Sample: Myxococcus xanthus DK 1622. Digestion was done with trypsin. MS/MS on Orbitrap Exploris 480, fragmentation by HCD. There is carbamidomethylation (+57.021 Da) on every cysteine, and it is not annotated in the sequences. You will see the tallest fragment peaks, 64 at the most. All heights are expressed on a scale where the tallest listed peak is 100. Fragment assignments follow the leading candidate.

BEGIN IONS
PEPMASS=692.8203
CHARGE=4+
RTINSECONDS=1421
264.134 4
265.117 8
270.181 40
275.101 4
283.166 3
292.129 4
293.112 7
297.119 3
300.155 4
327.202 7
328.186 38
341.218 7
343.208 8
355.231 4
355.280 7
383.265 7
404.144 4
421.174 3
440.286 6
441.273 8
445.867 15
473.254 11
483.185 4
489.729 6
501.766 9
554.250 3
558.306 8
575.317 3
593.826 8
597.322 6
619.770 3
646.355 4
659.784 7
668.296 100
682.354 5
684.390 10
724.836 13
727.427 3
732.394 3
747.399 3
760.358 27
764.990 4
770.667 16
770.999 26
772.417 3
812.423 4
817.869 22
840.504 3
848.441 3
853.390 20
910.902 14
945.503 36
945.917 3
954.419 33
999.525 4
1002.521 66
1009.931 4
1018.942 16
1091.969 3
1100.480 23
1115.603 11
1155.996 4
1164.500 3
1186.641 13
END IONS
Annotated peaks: 597.322 (y4), 489.729 (y7^2 +HED), 554.250 (y8^2 +E), 619.770 (y9^2 +M), 668.296 (y10^2 +P), 445.867 (y10^3), 724.836 (y11^2 +L), 760.358 (y12^2 +A), 817.869 (y13^2 +D), 853.390 (y14^2 +A), 910.902 (y15^2 +D), 954.419 (y16^2 +S), 1018.942 (y17^2 +E), 1100.480 (y18^2 +Y), 1164.500 (y19^2 +Q), 328.186 (b3 +DVI), 441.273 (b4 +I), 732.394 (b6 +QY), 659.784 (y10-17^2), 1009.931 (y17-18^2), 1155.996 (y19-17^2), 264.134 (int QY-28), 265.117 (int YE-28), 275.101 (int YE-18), 292.129 (int QY), 293.112 (int YE), 300.155 (int DAL), 355.231 (int IIQ), 421.174 (int QYE)
Proposed peptide: DVIIQYESDADALPMEHEDEHRR
Confidence in the match: 0.99
Monoisotopic mass: 2767.2508 Da
Mass error: +0.5 ppm
Bond coverage: 15 of 22
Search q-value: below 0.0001
Protein's organism: Myxococcus xanthus
Observed mass: 2767.252 Da
Likely interfering peptide: VVAIGPTTASALER [z=2] - 270.181 (b3), 383.265 (b4), 440.286 (b5), 575.317 (y5), 646.355 (y6), 747.399 (y7), 945.503 (y9), 1002.521 (y10), 1115.603 (y11), 1186.641 (y12)